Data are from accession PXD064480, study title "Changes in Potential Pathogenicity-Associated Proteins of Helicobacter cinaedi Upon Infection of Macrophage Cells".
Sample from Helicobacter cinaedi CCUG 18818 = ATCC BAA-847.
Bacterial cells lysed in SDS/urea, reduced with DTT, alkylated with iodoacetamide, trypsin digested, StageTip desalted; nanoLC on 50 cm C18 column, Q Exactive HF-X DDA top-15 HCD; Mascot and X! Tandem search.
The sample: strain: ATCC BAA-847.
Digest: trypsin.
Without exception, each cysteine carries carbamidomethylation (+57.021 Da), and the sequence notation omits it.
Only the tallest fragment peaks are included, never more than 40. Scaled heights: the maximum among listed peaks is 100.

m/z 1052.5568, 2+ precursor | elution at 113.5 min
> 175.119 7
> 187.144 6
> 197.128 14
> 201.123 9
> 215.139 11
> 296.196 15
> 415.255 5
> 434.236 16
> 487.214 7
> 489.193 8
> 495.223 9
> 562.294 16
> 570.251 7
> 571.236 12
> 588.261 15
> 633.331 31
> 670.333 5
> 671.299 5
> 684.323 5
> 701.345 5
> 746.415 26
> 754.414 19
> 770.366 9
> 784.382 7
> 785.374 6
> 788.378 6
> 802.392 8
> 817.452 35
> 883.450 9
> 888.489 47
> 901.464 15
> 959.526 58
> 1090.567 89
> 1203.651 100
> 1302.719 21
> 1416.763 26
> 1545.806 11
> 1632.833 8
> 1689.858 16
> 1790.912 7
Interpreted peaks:
y(1) 175.119
a(2) 187.144
b(2)-H2O 197.128
int TV 201.123
b(2) 215.139
b(3)-H2O 296.196
b(4) 415.255
y(4) 434.236
y(5) 562.294
y(6) 633.331
y(7) 746.415
b(8)-H2O 784.382
b(8)-NH3 785.374
b(8) 802.392
y(8) 817.452
b(9)-H2O 883.450
y(9) 888.489
b(9) 901.464
y(10) 959.526
y(11) 1090.567
y(12) 1203.651
y(13) 1302.719
y(14) 1416.763
y(15) 1545.806
y(16) 1632.833
y(17) 1689.858
y(18) 1790.912
Top hit: ITVTGSENVIMAAALAQGTTR [0.99]
Modified residues: none
Elemental formula: C88H154N26O31S
Explained intensity: 85%
Bonds covered: 17 of 20
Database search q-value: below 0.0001
Protein: UDP-N-acetylglucosamine 1-carboxyvinyltransferase (murA, A0AAI8MMJ4)
Position in protein: 163-183
Organism: Helicobacter cinaedi
Precursor neutral mass: 2103.099 Da